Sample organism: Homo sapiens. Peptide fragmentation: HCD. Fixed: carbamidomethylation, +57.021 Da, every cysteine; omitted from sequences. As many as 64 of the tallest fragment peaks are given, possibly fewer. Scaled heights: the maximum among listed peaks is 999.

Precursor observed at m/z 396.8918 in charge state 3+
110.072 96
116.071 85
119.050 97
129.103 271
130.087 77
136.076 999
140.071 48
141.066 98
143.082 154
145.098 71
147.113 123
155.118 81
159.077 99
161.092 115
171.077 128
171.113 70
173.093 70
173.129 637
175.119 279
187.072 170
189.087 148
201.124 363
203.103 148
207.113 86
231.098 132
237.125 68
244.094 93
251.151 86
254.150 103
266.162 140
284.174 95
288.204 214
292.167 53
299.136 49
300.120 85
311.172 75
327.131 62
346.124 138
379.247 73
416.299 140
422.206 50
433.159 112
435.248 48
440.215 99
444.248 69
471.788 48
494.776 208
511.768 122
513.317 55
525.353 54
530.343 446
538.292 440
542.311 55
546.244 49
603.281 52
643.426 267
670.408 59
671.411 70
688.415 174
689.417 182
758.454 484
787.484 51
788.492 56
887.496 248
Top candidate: ISTEDINKRL
Assignment confidence: 0.99
Competing matches: n/a
PTMs: none
Molecular formula: C50H89N15O18
Precursor error: +2.2 ppm
Protein's organism: Homo sapiens
Measured neutral mass: 1187.654 Da
Identified fragments: 288.204: y2 | 416.299: y3 | 530.343: y4 | 643.426: y5 | 758.454: y6 | 887.496: y7 | 444.248: y7(2+) | 494.776: y8(2+) | 538.292: y9(2+) | 201.124: b2 | 546.244: b5 | 513.317: y4-NH3 | 435.248: y7-H2O(2+) | 173.129: a2 | 346.124: int(TED) | 433.159: int(STED)